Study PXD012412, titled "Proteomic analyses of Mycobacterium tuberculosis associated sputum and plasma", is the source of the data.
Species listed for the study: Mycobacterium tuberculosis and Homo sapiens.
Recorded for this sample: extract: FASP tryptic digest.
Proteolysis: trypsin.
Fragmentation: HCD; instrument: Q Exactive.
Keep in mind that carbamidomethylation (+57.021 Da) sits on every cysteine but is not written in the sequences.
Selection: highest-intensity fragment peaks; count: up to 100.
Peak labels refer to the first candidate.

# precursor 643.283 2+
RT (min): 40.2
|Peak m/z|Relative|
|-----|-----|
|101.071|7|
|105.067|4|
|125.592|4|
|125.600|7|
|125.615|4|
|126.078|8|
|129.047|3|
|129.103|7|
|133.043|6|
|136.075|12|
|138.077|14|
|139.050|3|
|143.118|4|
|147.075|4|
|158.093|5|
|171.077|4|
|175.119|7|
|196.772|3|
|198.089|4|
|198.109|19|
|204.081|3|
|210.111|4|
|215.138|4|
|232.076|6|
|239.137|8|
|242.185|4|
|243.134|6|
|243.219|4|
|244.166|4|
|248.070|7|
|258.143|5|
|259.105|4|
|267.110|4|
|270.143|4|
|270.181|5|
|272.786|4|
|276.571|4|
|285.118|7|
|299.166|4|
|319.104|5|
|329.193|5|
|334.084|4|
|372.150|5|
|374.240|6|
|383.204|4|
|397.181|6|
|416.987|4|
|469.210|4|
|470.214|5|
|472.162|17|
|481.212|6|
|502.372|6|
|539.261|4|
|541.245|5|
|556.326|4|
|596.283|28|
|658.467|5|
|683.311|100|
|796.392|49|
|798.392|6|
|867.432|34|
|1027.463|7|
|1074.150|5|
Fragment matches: 133.043 (imm C(cam)), 136.075 (imm Y), 158.093 (y(1)-NH3), 175.119 (y(1)), 204.081 (CA-CO internal), 232.076 (CA internal), 248.070 (SC internal), 258.143 (ISG internal), 259.105 (b(4)), 472.162 (b(6)-H2O), 539.261 (y(5)), 596.283 (y(6)), 683.311 (y(7)), 796.392 (y(8)), 867.432 (y(9)), 1027.463 (y(10))
Hits:
1. GGGSCAISGGYGSR (confidence 0.99)
Matched intensity: 54%; Measured neutral mass: 1284.551 Da; Cleavage: one end was not made by the enzyme